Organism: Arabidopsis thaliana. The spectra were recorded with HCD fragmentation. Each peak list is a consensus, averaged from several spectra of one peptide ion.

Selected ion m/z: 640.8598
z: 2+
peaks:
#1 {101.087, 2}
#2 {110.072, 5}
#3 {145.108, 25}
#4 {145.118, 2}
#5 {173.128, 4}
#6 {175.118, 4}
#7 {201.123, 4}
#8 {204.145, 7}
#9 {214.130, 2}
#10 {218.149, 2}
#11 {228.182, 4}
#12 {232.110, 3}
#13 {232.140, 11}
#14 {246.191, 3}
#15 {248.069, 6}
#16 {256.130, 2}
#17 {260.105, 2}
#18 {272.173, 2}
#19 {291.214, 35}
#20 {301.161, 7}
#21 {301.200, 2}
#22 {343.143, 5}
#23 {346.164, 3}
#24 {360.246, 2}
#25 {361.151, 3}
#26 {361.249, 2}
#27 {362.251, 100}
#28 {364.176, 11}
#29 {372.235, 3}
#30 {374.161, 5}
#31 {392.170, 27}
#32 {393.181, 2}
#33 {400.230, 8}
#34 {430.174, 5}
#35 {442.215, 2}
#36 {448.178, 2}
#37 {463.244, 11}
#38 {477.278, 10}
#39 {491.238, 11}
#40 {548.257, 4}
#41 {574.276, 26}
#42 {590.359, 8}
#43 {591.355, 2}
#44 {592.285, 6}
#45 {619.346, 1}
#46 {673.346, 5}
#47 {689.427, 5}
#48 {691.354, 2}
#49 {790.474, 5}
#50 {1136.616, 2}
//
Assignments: [(291.214, "y1 +K[+144.1021]"), (362.251, "y2 +A"), (477.278, "y3 +D"), (590.359, "y4 +I"), (689.427, "y5 +V"), (790.474, "y6 +T"), (232.140, "b1 +[+144.1021]-S"), (392.170, "b2 +C[+57.0215]"), (491.238, "b3 +V"), (592.285, "b4 +T"), (691.354, "b5 +V"), (374.161, "b2-H2O"), (574.276, "b4-H2O"), (673.346, "b5-H2O"), (204.145, "a1"), (364.176, "a2"), (463.244, "a3"), (173.128, "internal-VT-CO"), (201.123, "internal-VT"), (232.110, "internal-C[+57.0215]V-CO"), (260.105, "internal-C[+57.0215]V"), (343.143, "internal-C[+57.0215]VT-H2O"), (361.151, "internal-C[+57.0215]VT"), (145.108, "whole tag"), (393.181, "b2 isotope"), (591.355, "y4 isotope")]
Suggested sequence: [+144.1021]-SC[+57.0215]VTVIDAK[+144.1021] [0.99]
Elemental formula: C49[13C]6H97N13[15N]2O17S
Explained intensity: 82%
From protein: Carotenoid 9,10(9',10')-cleavage dioxygenase 1 (CCD1, O65572)
Location: 494-502
Organism: Arabidopsis thaliana